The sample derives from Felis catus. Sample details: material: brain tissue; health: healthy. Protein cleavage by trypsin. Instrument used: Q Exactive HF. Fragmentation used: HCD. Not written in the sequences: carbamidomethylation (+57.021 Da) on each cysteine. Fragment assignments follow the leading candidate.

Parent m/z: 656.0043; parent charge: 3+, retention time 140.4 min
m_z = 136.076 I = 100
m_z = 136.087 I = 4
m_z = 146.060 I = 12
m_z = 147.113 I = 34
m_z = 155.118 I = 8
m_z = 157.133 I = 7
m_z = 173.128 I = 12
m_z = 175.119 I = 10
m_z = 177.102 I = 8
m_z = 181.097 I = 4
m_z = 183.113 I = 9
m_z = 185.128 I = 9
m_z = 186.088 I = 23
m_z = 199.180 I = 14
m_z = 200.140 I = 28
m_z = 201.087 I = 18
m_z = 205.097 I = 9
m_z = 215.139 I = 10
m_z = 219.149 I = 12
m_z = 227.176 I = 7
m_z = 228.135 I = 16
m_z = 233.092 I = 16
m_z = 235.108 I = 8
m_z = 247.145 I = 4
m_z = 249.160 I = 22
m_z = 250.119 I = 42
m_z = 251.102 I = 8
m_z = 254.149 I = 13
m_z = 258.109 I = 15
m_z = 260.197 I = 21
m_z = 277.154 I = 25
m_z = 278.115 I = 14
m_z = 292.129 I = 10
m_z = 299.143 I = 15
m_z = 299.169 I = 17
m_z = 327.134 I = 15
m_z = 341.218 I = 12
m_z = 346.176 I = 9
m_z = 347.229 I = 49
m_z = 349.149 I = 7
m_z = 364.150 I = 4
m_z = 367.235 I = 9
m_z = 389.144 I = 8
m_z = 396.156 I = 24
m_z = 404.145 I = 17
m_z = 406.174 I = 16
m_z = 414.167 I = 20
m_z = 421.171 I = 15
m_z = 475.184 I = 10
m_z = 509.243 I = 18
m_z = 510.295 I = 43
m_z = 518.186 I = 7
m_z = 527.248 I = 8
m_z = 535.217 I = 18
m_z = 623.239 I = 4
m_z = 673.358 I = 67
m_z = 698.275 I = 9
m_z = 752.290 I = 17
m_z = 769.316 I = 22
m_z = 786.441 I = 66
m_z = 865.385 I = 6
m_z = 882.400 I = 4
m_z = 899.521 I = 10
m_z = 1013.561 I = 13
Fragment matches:
147.113  y1 +K
260.197  y2 +L
347.229  y3 +S
510.295  y4 +Y
673.358  y5 +Y
786.441  y6 +I
899.521  y7 +I
1013.561  y8 +N
278.115  b2 +NY
406.174  b3 +Q
535.217  b4 +E
698.275  b5 +Y
769.316  b6 +A
882.400  b7 +L
389.144  b3-NH3
518.186  b4-NH3
752.290  b6-NH3
250.119  a2
157.133  internal AL-CO
185.128  internal AL
186.088  internal AN
199.180  internal II-CO
200.140  internal NI-CO
227.176  internal II
228.135  internal NI
233.092  internal YS-H2O
235.108  internal YA
249.160  internal IY-CO
251.102  internal YS
258.109  internal QE
277.154  internal IY
292.129  internal YQ
327.134  internal YY
341.218  internal NII
364.150  internal EYA
396.156  internal YYS-H2O
414.167  internal YYS
421.171  internal YQE
527.248  internal IYYS
136.076  Y immonium
Leading candidate: NYQEYALANIIYYSLK
Match confidence: confident
Formula: C93H136N20O27; Calculated mass: 1964.9884 Da; Precursor mass error: +1.4 ppm; Bonds covered: 14 of 15; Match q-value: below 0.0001; Protein: ATP synthase subunit gamma (ATP5F1C, A0ABI7YGW2); Position in protein: 228-243; Taxon: Felis catus; Observed mass: 1964.991 Da; Stretches of unproven order: N1-Y2